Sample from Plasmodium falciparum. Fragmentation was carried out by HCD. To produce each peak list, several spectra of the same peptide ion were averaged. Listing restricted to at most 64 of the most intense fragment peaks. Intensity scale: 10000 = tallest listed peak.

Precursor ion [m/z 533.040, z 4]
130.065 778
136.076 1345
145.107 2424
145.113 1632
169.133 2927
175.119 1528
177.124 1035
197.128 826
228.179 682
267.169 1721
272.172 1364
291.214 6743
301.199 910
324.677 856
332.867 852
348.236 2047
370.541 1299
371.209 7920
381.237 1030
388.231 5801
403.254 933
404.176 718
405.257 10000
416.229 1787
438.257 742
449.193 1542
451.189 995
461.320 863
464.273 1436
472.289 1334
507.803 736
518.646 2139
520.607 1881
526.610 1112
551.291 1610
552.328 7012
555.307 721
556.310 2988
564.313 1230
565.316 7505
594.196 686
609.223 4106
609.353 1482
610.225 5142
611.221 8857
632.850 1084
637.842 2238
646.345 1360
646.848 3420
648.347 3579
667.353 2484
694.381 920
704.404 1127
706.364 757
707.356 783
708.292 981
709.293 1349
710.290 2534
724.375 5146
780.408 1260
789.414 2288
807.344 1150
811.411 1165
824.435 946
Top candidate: (itraq4)-VHTPYK(itraq4)DYLGDFNK(itraq4)
Reliability: almost certain, 99%
Lower-ranked matches: n/a
Mods: an iTRAQ 4-plex tag on the N-terminus, an iTRAQ 4-plex tag on K6 and an iTRAQ 4-plex tag on K14; Backbone bonds with an ion: 11 of 13
Labelled peaks:
130.065 778 <?>
136.076 1345 <imm(Y)>
145.107 2424 <whole tag>
145.113 1632 <?>
169.133 2927 <?>
175.119 1528 <?>
177.124 1035 <?>
197.128 826 <?>
228.179 682 <?>
267.169 1721 <?>
272.172 1364 <?>
291.214 6743 <y1>
301.199 910 <?>
324.677 856 <?>
332.867 852 <?>
348.236 2047 <?>
370.541 1299 <?>
371.209 7920 <?>
381.237 1030 <b2>
388.231 5801 <y2-NH3>
403.254 933 <?>
404.176 718 <?>
405.257 10000 <y2>
416.229 1787 <?>
438.257 742 <?>
449.193 1542 <?>
451.189 995 <?>
461.320 863 <?>
464.273 1436 <b3-H2O>
472.289 1334 <?>
507.803 736 <b6^2>
518.646 2139 <?>
520.607 1881 <?>
526.610 1112 <b11^3>
551.291 1610 <int YK(itraq4)D>
552.328 7012 <y3>
555.307 721 <?>
556.310 2988 <b7-H2O^2>
564.313 1230 <?>
565.316 7505 <b7^2>
594.196 686 <?>
609.223 4106 <?>
609.353 1482 <?>
610.225 5142 <?>
611.221 8857 <?>
632.850 1084 <?>
637.842 2238 <b8-H2O^2>
646.345 1360 <?>
646.848 3420 <b8^2>
648.347 3579 <int PYK(itraq4)D>
667.353 2484 <y4>
694.381 920 <y9^2>
704.404 1127 <?>
706.364 757 <y5-H2O>
707.356 783 <?>
708.292 981 <?>
709.293 1349 <?>
710.290 2534 <?>
724.375 5146 <y5>
780.408 1260 <b11-H2O^2>
789.414 2288 <b11^2>
807.344 1150 <?>
811.411 1165 <int PYK(itraq4)DY>
824.435 946 <y11^2>